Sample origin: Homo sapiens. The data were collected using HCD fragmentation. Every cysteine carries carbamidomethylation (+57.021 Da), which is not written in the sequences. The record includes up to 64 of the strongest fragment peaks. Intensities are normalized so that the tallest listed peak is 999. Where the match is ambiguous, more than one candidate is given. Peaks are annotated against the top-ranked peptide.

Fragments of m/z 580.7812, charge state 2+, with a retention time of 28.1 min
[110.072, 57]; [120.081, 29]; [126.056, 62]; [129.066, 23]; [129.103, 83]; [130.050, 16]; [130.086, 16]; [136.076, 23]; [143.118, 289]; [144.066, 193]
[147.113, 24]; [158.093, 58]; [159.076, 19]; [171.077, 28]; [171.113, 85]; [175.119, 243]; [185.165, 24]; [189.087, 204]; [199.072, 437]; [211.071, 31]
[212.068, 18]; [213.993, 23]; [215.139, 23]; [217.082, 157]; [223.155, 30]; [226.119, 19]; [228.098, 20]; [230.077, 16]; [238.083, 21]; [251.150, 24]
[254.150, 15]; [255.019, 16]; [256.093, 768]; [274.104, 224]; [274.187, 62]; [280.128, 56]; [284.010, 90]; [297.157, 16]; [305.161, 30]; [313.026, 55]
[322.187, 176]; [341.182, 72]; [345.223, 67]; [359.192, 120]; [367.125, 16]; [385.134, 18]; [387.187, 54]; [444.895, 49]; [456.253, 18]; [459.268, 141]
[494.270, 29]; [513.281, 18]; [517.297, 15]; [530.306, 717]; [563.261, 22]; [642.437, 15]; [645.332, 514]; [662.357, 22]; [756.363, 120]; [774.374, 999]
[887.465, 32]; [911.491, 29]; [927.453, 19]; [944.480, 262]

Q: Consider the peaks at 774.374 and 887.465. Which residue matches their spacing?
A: For a gap of 113.091, the match is leucine or isoleucine (L/I), with residue mass 113.084.

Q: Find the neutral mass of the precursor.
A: Taking the proton mass 1.00728 off the m/z and then multiplying by 2 gives 1159.548 Da.

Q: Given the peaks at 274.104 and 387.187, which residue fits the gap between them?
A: The distance between the peaks is 113.083, which fits the residue mass of leucine or isoleucine (L/I), 113.084.

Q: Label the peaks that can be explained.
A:
  175.12 y1
  274.19 y2
  345.22 y3
  459.27 y4
  530.31 y5
  645.33 y6
  774.37 y7
  887.47 y8
  944.48 y9
  217.08 b2
  274.10 b3
  387.19 b4
  158.09 y1-NH3
  513.28 y5-NH3
  756.36 y7-H2O
  927.45 y9-NH3
  199.07 b2-H2O
  256.09 b3-H2O
  189.09 a2
  359.19 a4
  143.12 internal-GI-CO
  159.08 internal-TG
  171.11 internal-GI

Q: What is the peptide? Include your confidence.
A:
1) DTGIEDANAVR 99%

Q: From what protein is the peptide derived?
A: Sialic acid-binding Ig-like lectin 9 (SIGLEC9, Q9Y336), residues 386 to 396.

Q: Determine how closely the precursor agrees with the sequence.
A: The deviation from the calculated m/z of 580.7807 is +0.8 ppm.